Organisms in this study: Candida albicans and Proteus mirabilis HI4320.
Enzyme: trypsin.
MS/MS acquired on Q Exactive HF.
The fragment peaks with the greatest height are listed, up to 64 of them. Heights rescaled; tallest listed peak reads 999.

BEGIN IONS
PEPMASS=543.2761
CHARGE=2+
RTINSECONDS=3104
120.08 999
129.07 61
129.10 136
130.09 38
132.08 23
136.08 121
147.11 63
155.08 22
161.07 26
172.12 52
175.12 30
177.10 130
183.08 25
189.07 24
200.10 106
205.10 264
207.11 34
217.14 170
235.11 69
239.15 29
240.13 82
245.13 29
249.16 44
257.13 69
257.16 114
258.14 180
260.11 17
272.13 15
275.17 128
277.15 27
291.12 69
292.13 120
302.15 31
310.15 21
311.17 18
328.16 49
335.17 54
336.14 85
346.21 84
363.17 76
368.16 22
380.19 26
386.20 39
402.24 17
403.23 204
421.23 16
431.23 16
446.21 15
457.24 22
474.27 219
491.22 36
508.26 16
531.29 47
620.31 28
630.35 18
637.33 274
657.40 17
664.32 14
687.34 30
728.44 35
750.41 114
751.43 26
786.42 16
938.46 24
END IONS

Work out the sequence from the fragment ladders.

The precursor m/z of 543.2761 at charge 2+ translates to a neutral mass of 1084.538 Da.

From a start of water plus a proton (19.018), the y ions read from the C-terminal end:
y1 147.11: +128.09 = K
y2 275.17: +128.06 = Q
y3 346.21: +71.04 = A
y4 403.23: +57.02 = G
y5 474.27: +71.04 = A
y6 637.33: +163.06 = Y
y7 750.41: +113.08 = L/I
y9 938.46: +188.05 = a gap consistent with G + M
Last y ion to MH+: 147.08 = F

b series, read from the N-terminus, starting from a proton (1.007):
b2 205.10: +204.09 = a gap consistent with F + G
b3 336.14: +131.04 = M

Given the precursor mass, the b ion at 205.10 and the y ion at 938.46 break bonds that are 57.01 apart: G

Sequence matched: FGMIYAGAQK (theoretical mass 1084.538 Da). The mass differences alone cannot distinguish L from I.

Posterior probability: 99%
Fragment ions: 120.08: imm(F), 129.07: AG internal, 129.10: y1-H2O, 130.09: y1-NH3, 136.08: imm(Y), 147.11: y1, 161.07: GM-CO internal, 177.10: a2, 189.07: GM internal, 200.10: AQ internal, 205.10: b2, 207.11: YA-CO internal, 217.14: MI-CO internal, 235.11: YA internal, 245.13: MI internal, 249.16: IY-CO internal, 257.13: GAQ internal, 257.16: y2-H2O, 258.14: y2-NH3, 275.17: y2, 277.15: IY internal, 292.13: YAG internal, 302.15: GMI internal, 328.16: AGAQ internal, 336.14: b3, 346.21: y3, 363.17: YAGA internal, 386.20: y4-NH3, 403.23: y4, 457.24: y5-NH3, 474.27: y5, 620.31: y6-NH3, 637.33: y6, 750.41: y7, 938.46: y9